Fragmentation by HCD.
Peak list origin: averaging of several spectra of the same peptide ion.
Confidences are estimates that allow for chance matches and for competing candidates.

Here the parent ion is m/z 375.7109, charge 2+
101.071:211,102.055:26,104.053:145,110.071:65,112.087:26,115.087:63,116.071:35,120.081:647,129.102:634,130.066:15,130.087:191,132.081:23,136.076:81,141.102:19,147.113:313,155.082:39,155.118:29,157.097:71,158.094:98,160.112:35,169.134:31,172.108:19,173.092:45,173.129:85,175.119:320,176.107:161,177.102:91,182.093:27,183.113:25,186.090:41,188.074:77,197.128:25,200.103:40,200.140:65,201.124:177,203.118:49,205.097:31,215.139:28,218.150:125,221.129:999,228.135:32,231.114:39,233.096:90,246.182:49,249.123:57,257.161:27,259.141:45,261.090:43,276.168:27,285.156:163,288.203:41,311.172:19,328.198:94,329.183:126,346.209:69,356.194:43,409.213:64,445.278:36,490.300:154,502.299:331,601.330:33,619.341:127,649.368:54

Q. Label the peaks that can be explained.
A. {"147.113": "y1 +K", "218.150": "y2 +A", "346.209": "y3 +Q", "445.278": "y4 +V", "502.299": "y5 +G", "649.368": "y6 +F", "249.123": "b2 +TF", "129.102": "y1-18", "130.087": "y1-17", "200.140": "y2-18", "201.124": "y2-17", "328.198": "y3-18", "329.183": "y3-17", "231.114": "b2-18", "221.129": "a2", "157.097": "int GV", "172.108": "int QA-28", "177.102": "int FG-28", "200.103": "int QA", "205.097": "int FG", "228.135": "int VQ", "285.156": "int GVQ", "356.194": "int GVQA", "101.071": "imm(Q)", "120.081": "imm(F)"}

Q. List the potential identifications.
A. TFGVQAK
Probability correct: 0.99

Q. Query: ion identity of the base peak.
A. Assignment for m/z 221.129: a2, i.e. the first 2 residues (TF), charge 1+, minus CO.